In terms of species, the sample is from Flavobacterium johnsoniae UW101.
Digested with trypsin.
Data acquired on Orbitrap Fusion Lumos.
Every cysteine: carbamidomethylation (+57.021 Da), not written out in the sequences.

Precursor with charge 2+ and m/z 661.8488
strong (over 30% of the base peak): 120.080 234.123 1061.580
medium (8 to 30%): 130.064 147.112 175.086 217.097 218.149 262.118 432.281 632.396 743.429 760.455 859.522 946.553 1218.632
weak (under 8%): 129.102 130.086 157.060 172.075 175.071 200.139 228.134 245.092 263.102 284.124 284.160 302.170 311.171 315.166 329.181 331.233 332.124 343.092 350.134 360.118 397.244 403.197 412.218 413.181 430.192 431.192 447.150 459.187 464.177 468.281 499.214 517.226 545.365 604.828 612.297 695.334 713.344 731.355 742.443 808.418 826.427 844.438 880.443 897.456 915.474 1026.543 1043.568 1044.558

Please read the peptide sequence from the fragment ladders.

Precursor at m/z 661.8488 and 2+, hence neutral mass 1321.683 Da.

y ladder from the C-terminus, baseline water + proton = 19.018:
y1 147.112: +128.094 = K
y2 218.149: +71.037 = A
y3 331.233: +113.084 = L/I
y4 432.281: +101.048 = T
y5 545.365: +113.084 = L/I
y6 632.396: +87.031 = S
y7 760.455: +128.059 = Q
y8 859.522: +99.067 = V
y9 946.553: +87.031 = S
y10 1061.580: +115.027 = a gap consistent with D
Mass difference, last y ion to MH+: 261.11 = a gap that could be F + N

Reading the b ions from the N-terminus, with a proton (1.007) as the start:
b2 262.118: +261.111 = a gap that could be F + N
b4 464.177: +202.059 = a gap that could be A + M, or D + S

So far the sequence reads {261.111}{115.027}SVQSLTLAK, with masses in place of the unread parts. Leu and Ile weigh the same, so both are written L.

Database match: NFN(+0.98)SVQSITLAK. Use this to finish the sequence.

261.111 Da is NF, whose residues add up to 261.111.
115.027 Da is N(+0.98), whose residues add up to 115.027.
The whole peptide comes to 1321.688 Da, against 1321.683 measured.

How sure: firm
Peak labels:
120.080  imm. F
129.102  y1-18
130.086  y1-17
147.112  y1
200.139  y2-18
218.149  y2
228.134  int. VQ
234.123  a2
245.092  b2-17
262.118  b2
263.102  int. FN(+0.98)
284.160  int. SIT-18
302.170  int. SIT
311.171  int. QSI-18
315.166  int. SVQ
329.181  int. QSI
331.233  y3
332.124  int. FN(+0.98)S-18
350.134  int. FN(+0.98)S
360.118  b3-17
430.192  int. N(+0.98)SVQ
432.281  y4
447.150  b4-17
464.177  b4
545.365  y5
604.828  y11(2+)
632.396  y6
742.443  y7-18
743.429  y7-17
760.455  y7
859.522  y8
946.553  y9
1043.568  y10-18
1044.558  y10-17
1061.580  y10